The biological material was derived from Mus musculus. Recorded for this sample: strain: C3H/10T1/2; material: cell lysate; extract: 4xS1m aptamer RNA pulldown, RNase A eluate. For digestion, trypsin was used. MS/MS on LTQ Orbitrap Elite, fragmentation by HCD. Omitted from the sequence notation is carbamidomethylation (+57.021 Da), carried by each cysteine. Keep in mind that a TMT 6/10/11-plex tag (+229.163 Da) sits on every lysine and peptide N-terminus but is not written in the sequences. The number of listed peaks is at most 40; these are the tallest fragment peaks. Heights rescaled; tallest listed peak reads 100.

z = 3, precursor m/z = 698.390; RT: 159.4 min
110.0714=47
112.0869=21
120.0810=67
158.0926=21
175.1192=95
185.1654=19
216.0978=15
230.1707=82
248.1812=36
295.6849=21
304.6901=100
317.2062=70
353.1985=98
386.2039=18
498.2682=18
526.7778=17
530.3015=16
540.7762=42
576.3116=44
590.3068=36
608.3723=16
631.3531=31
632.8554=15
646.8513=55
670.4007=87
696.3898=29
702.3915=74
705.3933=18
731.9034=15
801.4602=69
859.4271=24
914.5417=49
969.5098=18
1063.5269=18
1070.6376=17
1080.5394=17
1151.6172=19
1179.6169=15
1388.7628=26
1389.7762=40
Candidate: GFRN(deam)GNFGVLVATNVAAR
Probability: 99%
Share of listed intensity explained: 68%
Protein: Nucleolar RNA helicase 2 (Ddx21, Q9JIK5)
Residues: 554-571
Neutral mass: 2092.148 Da
Order taken from the database: G1-R3, G5-F7, N14-A17
Assignments: 175.1192 [y1], 530.3015 [y5], 631.3531 [y6], 702.3915 [y7], 801.4602 [y8], 914.5417 [y9], 1070.6376 [y11], 1388.7628 [y14], 295.6849 [b3(2+)], 705.3933 [b4], 353.1985 [b4(2+)], 1080.5394 [b8], 540.7762 [b8(2+)], 1179.6169 [b9], 590.3068 [b9(2+)], 646.8513 [b10(2+)], 696.3898 [b11(2+)], 731.9034 [b12(2+)], 158.0926 [y1-NH3], 859.4271 [b6-NH3], 1063.5269 [b8-NH3], 1151.6172 [a9], 216.0978 [int TN], 386.2039 [int VATN], 112.0869 [immonium R-NH3], 120.0810 [immonium F], 230.1707 [whole tag], 1389.7762 [y14+i]